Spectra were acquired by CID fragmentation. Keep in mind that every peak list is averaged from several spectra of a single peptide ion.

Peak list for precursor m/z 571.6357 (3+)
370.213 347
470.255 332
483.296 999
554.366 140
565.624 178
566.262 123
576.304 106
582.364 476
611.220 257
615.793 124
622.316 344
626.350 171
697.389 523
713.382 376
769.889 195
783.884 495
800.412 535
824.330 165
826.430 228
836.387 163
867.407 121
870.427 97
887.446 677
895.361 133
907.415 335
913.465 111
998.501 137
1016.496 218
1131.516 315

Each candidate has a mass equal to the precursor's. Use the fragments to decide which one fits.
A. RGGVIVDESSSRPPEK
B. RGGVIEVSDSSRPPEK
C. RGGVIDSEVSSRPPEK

Candidate A, RGGVIVDESSSRPPEK. How many b and y ions does each candidate match? 17 for A, 10 for B and 10 for C.

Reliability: secure
Peaks accounted for: 470.255 y4, 626.350 y5, 713.382 y6, 800.412 y7, 887.446 y8, 1016.496 y9, 1131.516 y10, 566.262 y10²⁺, 615.793 y11²⁺, 370.213 b4, 483.296 b5, 582.364 b6, 697.389 b7, 826.430 b8, 913.465 b9, 622.316 b12²⁺, 783.884 b15²⁺, 870.427 y8-NH3, 769.889 y15-H2O²⁺, 554.366 a6, 565.624 p-H2O³⁺